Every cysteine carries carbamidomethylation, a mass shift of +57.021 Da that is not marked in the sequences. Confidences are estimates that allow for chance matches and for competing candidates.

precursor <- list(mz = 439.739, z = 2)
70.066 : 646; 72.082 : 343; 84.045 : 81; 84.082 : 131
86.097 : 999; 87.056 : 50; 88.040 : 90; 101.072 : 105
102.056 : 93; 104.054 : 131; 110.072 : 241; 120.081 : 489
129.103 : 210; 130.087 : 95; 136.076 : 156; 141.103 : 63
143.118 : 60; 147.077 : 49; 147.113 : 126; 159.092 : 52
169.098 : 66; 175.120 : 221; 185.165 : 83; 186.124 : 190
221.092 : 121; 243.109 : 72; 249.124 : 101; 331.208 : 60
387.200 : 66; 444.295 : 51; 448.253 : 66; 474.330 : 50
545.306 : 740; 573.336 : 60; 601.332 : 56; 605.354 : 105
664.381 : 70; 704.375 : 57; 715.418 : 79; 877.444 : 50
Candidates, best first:
1. YGIPATTR	0.99
Chemical formula: C39H63N11O12
Share of listed intensity explained: 48%
Backbone bonds with an ion: 5 of 7
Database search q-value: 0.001
From protein: cysteine desulfurase (csd, A0ABY3Z8R4)
Observed mass: 877.463 Da
Residues whose order the peaks leave open: A5-T7
Fragment ions:
86.10 → imm L/I
545.31 → y5
70.07 → imm P
175.12 → y1
136.08 → imm Y
221.09 → b2
715.42 → y7
169.10 → internal PA
448.25 → y4
141.10 → internal PA-CO

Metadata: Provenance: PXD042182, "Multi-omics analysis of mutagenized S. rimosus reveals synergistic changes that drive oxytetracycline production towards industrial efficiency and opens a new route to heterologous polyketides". The sample was obtained from Streptomyces rimosus subsp. rimosus. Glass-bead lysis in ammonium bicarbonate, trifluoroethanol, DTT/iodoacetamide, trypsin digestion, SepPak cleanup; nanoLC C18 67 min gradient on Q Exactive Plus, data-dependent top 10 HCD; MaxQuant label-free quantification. Experimental condition: material: cells. The digestion used trypsin. Where isotope peaks gave a fragment's charge, it was converted to its singly charged m/z.